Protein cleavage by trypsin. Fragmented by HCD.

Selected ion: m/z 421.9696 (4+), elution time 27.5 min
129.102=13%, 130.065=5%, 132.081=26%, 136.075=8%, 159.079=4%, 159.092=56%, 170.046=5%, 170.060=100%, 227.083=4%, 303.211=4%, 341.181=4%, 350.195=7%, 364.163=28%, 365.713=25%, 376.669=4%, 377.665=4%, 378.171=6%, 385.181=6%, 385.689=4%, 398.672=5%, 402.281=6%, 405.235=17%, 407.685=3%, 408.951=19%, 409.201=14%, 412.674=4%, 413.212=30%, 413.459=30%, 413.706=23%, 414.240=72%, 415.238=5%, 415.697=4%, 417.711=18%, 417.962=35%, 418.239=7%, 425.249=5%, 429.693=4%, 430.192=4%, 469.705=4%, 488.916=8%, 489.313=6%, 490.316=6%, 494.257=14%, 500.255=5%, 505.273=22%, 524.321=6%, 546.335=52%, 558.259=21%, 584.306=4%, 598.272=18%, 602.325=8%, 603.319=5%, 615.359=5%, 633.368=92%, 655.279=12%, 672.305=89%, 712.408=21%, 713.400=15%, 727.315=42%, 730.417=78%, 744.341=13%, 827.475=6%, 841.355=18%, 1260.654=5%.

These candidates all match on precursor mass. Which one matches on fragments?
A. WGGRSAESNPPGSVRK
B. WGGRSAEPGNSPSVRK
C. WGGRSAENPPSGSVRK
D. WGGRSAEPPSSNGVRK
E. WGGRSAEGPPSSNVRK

C, that is, WGGRSAENPPSGSVRK. Matched b and y ions by option: 6 for A, 5 for B, 12 for C, 4 for D and 4 for E.

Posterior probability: 0.99
Labelled peaks: {"y6": 633.368, "y7": 730.417, "y8^2+": 414.240, "immonium W": 159.092, "y5": 546.335, "b7-17": 727.315, "precursor-17^4+ 13C": 417.962, "b7-17^2+": 364.163, "y7^2+": 365.713, "y7-18": 712.408, "precursor-17^4+": 417.711, "b6-17": 598.272, "b8-17": 841.355, "y8-18^2+": 405.235, "y7-17": 713.400, "y1-18": 129.102, "b7": 744.341, "y8": 827.475, "y3": 402.281, "y4": 489.313, "y15^3+": 500.255, "y6-18": 615.359, "b9-17^2+": 469.705, "y2": 303.211, "b8^2+ 13C": 430.192, "b8^2+": 429.693}